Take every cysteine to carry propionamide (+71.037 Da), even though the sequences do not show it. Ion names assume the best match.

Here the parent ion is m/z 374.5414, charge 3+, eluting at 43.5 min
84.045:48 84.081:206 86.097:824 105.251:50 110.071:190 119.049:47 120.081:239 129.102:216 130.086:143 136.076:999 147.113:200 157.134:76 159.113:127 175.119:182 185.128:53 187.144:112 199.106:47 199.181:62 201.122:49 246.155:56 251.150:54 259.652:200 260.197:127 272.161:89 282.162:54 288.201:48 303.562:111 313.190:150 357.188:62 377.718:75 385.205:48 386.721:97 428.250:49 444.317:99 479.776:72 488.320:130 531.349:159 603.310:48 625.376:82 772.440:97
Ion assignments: y1 +R at 175.119, y2 +I at 288.201, y4 +SL at 488.320, y5 +H at 625.376, y5^2+ at 313.190, y6 +F at 772.440, y6^2+ at 386.721, y8^2+ +SV at 479.776, y6-18^2+ at 377.718, internal SL at 201.122, imm. L/I at 86.097, imm. H at 110.071, imm. F at 120.081, imm. Y at 136.076
Leading candidate: YSVFHSLIR - very high
PTMs: none
Chemical formula: C53H80N14O13
Calculated monoisotopic mass: 1120.6029 Da
Share of listed intensity explained: 56%
Bonds covered: 6 of 8
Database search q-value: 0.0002
Source protein: Cyclin-G-associated kinase (GAK, F1MIB2)
Neutral mass: 1120.602 Da

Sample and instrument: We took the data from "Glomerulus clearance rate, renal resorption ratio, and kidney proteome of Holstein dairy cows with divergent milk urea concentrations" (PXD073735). Sample from Bos taurus. Sample details: strain: German Holstein; material: kidney cortex and medulla; medium: total mixed ration, 15% crude protein. Digestion enzyme: trypsin. The experiment used Q Exactive HF as its mass spectrometer.